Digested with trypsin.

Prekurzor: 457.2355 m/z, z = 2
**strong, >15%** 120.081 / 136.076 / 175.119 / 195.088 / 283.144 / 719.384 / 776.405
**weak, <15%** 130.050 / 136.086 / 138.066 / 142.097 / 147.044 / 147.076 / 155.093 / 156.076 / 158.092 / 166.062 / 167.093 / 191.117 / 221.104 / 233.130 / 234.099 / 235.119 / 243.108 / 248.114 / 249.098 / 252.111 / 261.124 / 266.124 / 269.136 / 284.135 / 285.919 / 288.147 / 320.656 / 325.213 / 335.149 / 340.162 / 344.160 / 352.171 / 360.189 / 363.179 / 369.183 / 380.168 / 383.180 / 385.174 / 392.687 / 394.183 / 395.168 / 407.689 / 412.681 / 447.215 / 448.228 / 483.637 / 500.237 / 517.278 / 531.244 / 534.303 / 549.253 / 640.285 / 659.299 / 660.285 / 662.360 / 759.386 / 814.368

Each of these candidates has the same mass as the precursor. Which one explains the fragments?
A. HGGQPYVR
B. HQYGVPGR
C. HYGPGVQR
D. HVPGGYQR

HGGQPYVR (A). Count of matched b and y ions: 9 for A, 3 for B, 2 for C and 3 for D.

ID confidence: very strong, 99%
Ion assignments: 136.076 immonium Y | 158.092 y1-NH3+ | 167.093 a2+ | 175.119 y1+ | 195.088 b2+ | 233.130 int(PY-CO) | 234.099 b3-H2O+ | 243.108 int(GGQ) | 252.111 b3+ | 261.124 int(PY) | 340.162 int(GGQP) | 352.171 a4+ | 360.189 int(PYV) | 380.168 b4+ | 448.228 precursor-H2O++ | 517.278 y4-NH3+ | 534.303 y4+ | 640.285 b6+ | 662.360 y5+ | 719.384 y6+ | 759.386 y7-NH3+ | 776.405 y7+